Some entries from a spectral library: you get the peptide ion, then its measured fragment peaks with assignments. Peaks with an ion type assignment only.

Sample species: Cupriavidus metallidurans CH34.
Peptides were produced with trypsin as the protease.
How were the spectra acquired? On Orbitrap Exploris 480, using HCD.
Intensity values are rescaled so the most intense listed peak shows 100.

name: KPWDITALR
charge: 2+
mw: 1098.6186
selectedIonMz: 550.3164
masses: [158.09, 159.09, 175.12, 208.14, 209.13, 226.15, 256.14, 271.18, 284.14, 288.20, 342.21, 359.24, 394.23, 399.16, 412.24, 429.23, 460.29, 486.27, 541.31, 573.37, 688.40, 874.48, 971.53]
heights: [6, 7, 31, 6, 7, 19, 14, 5, 12, 6, 2, 3, 3, 15, 3, 3, 17, 25, 18, 38, 63, 77, 100]
annotation: ["y1-17", "imm W", "y1", "b2-18", "b2-17", "b2", "int PW-28", "y2-17", "int PW", "y2", "y3-17", "y3", "b3-18", "int PWD", "b3", "y7-17^2", "y4", "y8^2", "precursor-18^2", "y5", "y6", "y7", "y8"]
ID confidence: near certain